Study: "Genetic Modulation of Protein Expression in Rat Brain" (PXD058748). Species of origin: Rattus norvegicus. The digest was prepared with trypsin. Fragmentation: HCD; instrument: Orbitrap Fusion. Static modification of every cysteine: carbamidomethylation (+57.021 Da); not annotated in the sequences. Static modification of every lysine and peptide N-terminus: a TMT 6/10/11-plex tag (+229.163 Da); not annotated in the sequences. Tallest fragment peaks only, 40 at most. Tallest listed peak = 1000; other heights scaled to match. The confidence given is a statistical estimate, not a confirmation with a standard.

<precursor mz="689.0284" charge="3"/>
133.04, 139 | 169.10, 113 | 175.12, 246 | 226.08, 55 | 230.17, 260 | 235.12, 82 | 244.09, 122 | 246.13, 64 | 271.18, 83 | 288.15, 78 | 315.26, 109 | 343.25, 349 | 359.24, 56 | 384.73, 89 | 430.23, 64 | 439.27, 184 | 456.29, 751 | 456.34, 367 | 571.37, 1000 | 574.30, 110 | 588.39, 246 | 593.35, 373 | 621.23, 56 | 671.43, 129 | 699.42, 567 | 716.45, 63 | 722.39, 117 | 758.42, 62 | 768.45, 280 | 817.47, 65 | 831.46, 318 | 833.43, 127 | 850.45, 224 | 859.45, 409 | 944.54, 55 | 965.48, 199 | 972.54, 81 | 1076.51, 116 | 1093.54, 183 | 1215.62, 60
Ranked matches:
1. LLDQCIQDQEHPAIR	99%
Monoisotopic mass: 2064.0625 Da; Mass error: +0.4 ppm; Species: Rattus norvegicus; Neutral mass: 2064.063 Da; Stretches of unproven order: A13-I14
Fragment annotation: y(1) +R = 175.12 | y(3) +AI = 359.24 | y(4) +P = 456.29 | y(5) +H = 593.35 | y(6) +E = 722.39 | y(7) +Q = 850.45 | y(8) +D = 965.48 | y(9) +Q = 1093.54 | b(1) +L = 343.25 | b(2) +L = 456.34 | b(3) +D = 571.37 | b(4) +Q = 699.42 | b(5) +C = 859.45 | b(6) +I = 972.54 | b(8) +QD = 1215.62 | y(2)-NH3 = 271.18 | y(4)-NH3 = 439.27 | y(7)-NH3 = 833.43 | y(9)-NH3 = 1076.51 | a(1) = 315.26 | a(4) = 671.43 | a(5) = 831.46 | a(6) = 944.54 | internal PA = 169.10 | internal HP = 235.12 | internal DQ = 244.09 | Imm-C(cam) = 133.04 | tag ion = 230.17